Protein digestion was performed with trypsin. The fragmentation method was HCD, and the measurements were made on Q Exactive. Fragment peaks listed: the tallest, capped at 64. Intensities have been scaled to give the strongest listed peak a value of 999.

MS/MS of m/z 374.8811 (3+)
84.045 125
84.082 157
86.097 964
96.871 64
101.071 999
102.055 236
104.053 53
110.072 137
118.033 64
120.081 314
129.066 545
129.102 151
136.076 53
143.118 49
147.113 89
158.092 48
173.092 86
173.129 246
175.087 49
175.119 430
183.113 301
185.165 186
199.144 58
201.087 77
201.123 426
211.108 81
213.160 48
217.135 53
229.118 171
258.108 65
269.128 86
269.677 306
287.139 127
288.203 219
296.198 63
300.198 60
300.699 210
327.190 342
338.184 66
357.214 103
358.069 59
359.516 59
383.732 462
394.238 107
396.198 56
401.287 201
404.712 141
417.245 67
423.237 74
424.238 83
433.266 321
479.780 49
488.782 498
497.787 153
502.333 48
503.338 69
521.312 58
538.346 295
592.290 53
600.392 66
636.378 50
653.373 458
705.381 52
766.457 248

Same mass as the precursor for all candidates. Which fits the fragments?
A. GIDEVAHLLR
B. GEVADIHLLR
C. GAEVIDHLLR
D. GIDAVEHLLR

C fits best.

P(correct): 0.99
Peak annotations: 175.119 = y1, 288.203 = y2, 401.287 = y3, 538.346 = y4, 269.677 = y4^2, 653.373 = y5, 327.190 = y5^2, 766.457 = y6, 383.732 = y6^2, 433.266 = y7^2, 497.787 = y8^2, 129.066 = b2, 258.108 = b3, 158.092 = y1-NH3, 488.782 = y8-H2O^2, 101.071 = a2, 173.092 = int AE-CO, 185.165 = int VI-CO, 201.087 = int AE, 201.123 = int EV-CO, 211.108 = int EV-H2O, 213.160 = int VI, 229.118 = int EV, 84.045 = immonium E-H2O, 86.097 = immonium L/I, 102.055 = immonium E, 110.072 = immonium H